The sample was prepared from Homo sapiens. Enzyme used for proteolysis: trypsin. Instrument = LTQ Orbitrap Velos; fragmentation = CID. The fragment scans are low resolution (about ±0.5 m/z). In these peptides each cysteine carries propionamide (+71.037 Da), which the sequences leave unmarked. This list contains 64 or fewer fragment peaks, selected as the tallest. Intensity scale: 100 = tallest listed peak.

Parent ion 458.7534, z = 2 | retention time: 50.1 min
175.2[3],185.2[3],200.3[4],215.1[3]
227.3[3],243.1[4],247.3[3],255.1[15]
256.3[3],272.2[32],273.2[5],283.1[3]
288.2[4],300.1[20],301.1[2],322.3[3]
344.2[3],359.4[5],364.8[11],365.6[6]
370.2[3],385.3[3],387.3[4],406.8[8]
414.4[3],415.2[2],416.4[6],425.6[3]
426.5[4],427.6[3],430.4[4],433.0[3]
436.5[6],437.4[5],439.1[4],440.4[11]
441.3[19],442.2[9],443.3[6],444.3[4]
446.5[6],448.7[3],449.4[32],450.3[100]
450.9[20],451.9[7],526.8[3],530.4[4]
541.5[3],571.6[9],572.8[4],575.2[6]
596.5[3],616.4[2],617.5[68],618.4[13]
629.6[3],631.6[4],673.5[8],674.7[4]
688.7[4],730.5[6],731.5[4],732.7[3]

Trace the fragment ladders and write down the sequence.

Neutral mass 915.492 Da (precursor m/z 458.7534, 2+).

From the C-terminus, the y series, with water plus one proton (19.018) as its origin:
y1 175.2: +156.2 = R
y2 288.2: +113.0 = L/I
y3 416.4: +128.2 = K/Q
y4 530.4: +114.0 = N
y5 617.5: +87.1 = S
y6 730.5: +113.0 = L/I
From the last y ion up to MH+: 186.0 = W

b series, N-terminal end first, starting from the mass of a proton (1.007):
b2 300.1: +299.1 = a gap that could be L/I + W
b3 387.3: +87.2 = S

This spectrum was matched to WLSNQLR, which has a computed mass of 915.493 Da. The mass differences alone cannot distinguish L from I or K from Q.

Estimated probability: 99%
Peak annotations:
175.2 → y1
272.2 → a2
288.2 → y2
300.1 → b2
359.4 → a3
387.3 → b3
416.4 → y3
449.4 → precursor-H2O++
530.4 → y4
617.5 → y5
618.4 → y5 isotope
730.5 → y6